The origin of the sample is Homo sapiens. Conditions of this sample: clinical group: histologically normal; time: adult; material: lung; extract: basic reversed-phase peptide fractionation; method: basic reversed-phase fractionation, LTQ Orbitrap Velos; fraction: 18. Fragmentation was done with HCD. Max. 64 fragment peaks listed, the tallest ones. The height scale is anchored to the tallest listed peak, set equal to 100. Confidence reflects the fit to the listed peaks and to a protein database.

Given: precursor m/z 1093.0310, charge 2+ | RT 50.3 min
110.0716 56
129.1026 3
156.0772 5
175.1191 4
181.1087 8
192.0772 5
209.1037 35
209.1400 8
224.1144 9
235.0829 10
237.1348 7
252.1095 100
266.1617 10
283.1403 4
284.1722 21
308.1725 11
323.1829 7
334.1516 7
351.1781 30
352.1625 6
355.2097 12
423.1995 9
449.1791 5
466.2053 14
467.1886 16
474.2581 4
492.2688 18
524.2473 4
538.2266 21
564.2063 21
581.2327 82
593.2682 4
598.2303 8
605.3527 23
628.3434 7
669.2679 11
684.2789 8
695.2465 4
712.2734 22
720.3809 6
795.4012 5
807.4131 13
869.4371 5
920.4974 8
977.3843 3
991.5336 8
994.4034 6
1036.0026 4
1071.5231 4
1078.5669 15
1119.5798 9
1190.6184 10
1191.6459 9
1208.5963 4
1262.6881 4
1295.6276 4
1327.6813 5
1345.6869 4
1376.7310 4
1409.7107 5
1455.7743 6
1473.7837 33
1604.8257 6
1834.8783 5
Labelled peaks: imm H (110.0716), y1-H2O (129.1026), int. HA-CO (181.1087), int. HA (209.1037), int. HV-CO (209.1400), a2 (224.1144), int. HV (237.1348), b2 (252.1095), y2-H2O (266.1617), int. PNA (283.1403), y2 (284.1722), a3 (323.1829), b3 (351.1781), int. HVD (352.1625), y3 (355.2097), b4 (466.2053), int. HVDD (467.1886), y4-H2O (474.2581), y4 (492.2688), b5 (581.2327), y5 (605.3527), a6 (684.2789), b6 (712.2734), y6 (720.3809), y7 (807.4131), y8 (920.4974), b9-NH3 (977.3843), y9 (991.5336), b9 (994.4034), y19(2+) (1036.0026), y10 (1078.5669), y11 (1191.6459), y12 (1262.6881), y13 (1376.7310), y14-H2O (1455.7743), y14 (1473.7837), y15 (1604.8257), y17 (1834.8783)
Best match: (carb)-AHVDDMPNALSALSDLHAHK (confidence 99%)
Modified residues: carbamylation on the N-terminus | Chemical formula: C92H145N29O31S | Calculated mass: 2184.0382 Da | Intensity explained: 77% | Cleavages seen: 18 of 19 | Protein match: Hemoglobin subunit alpha (HBA1, P69905) | Residues: 72-91 | Taxon: Homo sapiens | Neutral mass: 2184.047 Da